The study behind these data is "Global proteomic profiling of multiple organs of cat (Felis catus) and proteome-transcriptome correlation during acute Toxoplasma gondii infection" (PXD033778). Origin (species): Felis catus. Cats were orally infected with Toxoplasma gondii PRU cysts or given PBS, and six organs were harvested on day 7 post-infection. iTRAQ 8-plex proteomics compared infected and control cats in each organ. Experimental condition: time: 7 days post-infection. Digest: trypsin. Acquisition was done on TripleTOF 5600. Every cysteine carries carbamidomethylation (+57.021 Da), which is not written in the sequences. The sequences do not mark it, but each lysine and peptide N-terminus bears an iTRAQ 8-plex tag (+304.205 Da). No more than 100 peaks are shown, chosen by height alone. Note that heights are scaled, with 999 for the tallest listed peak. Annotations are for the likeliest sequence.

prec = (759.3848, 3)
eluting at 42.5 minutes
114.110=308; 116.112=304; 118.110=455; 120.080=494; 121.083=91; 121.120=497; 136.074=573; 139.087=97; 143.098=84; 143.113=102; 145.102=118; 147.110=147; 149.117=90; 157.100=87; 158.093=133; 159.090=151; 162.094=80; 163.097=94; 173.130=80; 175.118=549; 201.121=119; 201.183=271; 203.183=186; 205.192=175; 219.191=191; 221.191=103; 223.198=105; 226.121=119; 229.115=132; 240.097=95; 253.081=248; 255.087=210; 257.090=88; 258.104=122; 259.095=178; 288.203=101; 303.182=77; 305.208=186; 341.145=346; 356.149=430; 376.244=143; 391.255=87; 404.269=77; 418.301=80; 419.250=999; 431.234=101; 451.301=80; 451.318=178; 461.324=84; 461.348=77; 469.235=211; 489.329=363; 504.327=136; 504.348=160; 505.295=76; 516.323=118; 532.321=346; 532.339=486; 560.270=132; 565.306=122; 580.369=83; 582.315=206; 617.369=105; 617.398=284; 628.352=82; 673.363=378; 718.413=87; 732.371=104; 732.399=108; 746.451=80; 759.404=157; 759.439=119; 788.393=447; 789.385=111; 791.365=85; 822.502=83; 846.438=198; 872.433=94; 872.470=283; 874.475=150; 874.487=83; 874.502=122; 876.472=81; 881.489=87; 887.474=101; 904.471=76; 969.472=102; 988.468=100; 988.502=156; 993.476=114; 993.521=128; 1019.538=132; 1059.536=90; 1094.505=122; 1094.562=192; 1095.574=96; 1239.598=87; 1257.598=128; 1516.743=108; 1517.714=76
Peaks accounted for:
* 114.110 = reporter ion
* 116.112 = reporter ion
* 118.110 = reporter ion
* 121.120 = reporter ion
* 136.074 = Y immonium
* 158.093 = y1-NH3
* 175.118 = y1
* 341.145 = int. PQD
* 391.255 = a1
* 419.250 = b1
* 504.348 = a2
* 516.323 = y4
* 532.339 = b2
* 732.399 = y6
* 846.438 = y7
* 872.470 = b5
* 1019.538 = b6
* 1094.562 = y9
* 1095.574 = y9 isotope
* 1239.598 = y10-H2O
* 1257.598 = y10
Ranked matches:
1. NIPQDFYTFNSEEIVR 0.99
PTMs: only the fixed ones
Chemical formula: C96[13C]7H154N25[15N]O32
Calculated mass: 2275.1428 Da
Precursor mass error: -4.5 ppm
Bond coverage: 9 of 15
Source protein: Ectonucleotide pyrophosphatase/phosphodiesterase family member 3 (ENPP3, A0ABI7XG65)
Location: 409-424
Protein's organism: Felis catus
Stretches of unproven order: P3-D5, T8-F9, S11-E12, E13-V15